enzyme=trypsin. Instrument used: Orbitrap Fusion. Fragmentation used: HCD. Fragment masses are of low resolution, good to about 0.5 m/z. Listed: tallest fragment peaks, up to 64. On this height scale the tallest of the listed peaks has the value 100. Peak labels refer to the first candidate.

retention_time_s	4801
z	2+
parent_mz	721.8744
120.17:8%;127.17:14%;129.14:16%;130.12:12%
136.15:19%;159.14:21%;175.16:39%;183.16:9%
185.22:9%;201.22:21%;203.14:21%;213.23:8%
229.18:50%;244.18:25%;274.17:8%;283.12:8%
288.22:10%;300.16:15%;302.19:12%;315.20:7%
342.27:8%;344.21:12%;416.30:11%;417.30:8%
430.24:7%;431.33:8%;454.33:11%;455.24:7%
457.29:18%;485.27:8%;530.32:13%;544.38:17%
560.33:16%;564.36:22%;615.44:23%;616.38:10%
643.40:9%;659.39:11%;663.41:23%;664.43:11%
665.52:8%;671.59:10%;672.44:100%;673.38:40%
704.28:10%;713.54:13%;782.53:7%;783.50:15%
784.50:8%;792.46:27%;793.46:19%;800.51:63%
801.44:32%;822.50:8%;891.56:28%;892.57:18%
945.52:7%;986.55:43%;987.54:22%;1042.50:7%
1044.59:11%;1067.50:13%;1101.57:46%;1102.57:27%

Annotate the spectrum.
y1 +R 175.16; y2 +I 288.22; y3 +Q 416.30; y4 +Q 544.38; y5 +A 615.44; y6 +G 672.44; y7 +Q 800.51; y8 +W 986.55; y9 +D 1101.57; b2 +LD 229.18; b3 +I 342.27; b4 +D 457.29; b5 +W 643.40; y7-H2O 782.53; y7-NH3 783.50; a2 201.22; imm. W 159.14; y5+i 616.38; y6+i 673.38; y7-NH3+i 784.50; y7+i 801.44; y8+i 987.54; y9+i 1102.57

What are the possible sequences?
LDIDWQGAQQIR, 0.99

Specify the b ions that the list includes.
b2, b3, b4 and b5.

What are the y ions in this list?
y1, y2, y3, y4, y5, y6, y7, y8 and y9.

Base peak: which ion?
m/z 672.44 is identified as y6, representing the last 6 residues (GAQQIR), charge 1+.